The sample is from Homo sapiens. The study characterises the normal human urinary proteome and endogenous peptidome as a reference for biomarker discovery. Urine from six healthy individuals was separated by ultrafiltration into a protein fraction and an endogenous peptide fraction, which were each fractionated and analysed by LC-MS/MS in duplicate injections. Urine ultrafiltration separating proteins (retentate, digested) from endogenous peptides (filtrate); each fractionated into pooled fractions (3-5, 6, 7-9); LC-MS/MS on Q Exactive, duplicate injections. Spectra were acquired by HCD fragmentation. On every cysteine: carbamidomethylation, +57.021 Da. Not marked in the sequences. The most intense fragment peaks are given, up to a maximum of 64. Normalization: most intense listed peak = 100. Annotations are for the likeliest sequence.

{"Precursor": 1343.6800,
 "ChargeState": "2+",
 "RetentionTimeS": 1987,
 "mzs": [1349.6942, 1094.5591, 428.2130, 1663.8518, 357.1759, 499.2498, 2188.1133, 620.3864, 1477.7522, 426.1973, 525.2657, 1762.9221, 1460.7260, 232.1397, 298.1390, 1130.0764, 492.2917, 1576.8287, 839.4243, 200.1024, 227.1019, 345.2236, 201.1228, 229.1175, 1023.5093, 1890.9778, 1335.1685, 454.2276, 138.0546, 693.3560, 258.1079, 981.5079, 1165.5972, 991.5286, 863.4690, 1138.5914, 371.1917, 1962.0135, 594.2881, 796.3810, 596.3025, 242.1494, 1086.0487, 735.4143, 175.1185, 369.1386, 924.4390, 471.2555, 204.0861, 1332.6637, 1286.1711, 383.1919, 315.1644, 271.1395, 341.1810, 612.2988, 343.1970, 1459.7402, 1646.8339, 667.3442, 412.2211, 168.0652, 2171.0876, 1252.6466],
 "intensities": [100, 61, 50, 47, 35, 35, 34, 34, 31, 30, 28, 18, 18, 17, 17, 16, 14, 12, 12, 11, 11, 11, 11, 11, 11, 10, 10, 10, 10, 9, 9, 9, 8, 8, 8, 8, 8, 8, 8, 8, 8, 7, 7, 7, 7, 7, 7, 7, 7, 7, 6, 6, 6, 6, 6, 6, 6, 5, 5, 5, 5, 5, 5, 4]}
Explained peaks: [(175.1185, "y1"), (200.1024, "int QA"), (201.1228, "a2"), (227.1019, "int PE"), (229.1175, "b2"), (232.1397, "y2"), (242.1494, "int LQ"), (271.1395, "int QAA"), (298.1390, "int APE"), (315.1644, "int QVS"), (345.2236, "y3"), (357.1759, "b3"), (412.2211, "int SVQP"), (426.1973, "int PEAQ"), (428.2130, "b4"), (471.2555, "a5"), (492.2917, "y4"), (499.2498, "b5"), (525.2657, "int PEAQV"), (596.3025, "b6"), (612.2988, "int PEAQVS"), (620.3864, "y5"), (735.4143, "y6"), (796.3810, "b8"), (863.4690, "y7"), (924.4390, "b9"), (981.5079, "y17^2"), (991.5286, "y8"), (1023.5093, "b10"), (1086.0487, "y19-NH3^2"), (1094.5591, "y19^2"), (1130.0764, "y20^2"), (1138.5914, "y9"), (1165.5972, "y21^2"), (1252.6466, "y10"), (1286.1711, "y23^2"), (1332.6637, "y11-NH3"), (1335.1685, "p-NH3^2"), (1349.6942, "y11"), (1459.7402, "y12-H2O"), (1460.7260, "y12-NH3"), (1477.7522, "y12"), (1576.8287, "y13"), (1646.8339, "y14-NH3"), (1663.8518, "y14"), (1762.9221, "y15"), (1890.9778, "y16"), (1962.0135, "y17"), (2171.0876, "y19-NH3"), (2188.1133, "y19")]
Peptide matches:
1. DLQAAPEAQVSVQPNFQQDKFLGR, probability 0.99
Modified residues: none; Chemical formula: C118H184N34O38; Share of listed intensity explained: 89%; Organism: Homo sapiens; Precursor neutral mass: 2685.345 Da; Residues whose order the peaks leave open: none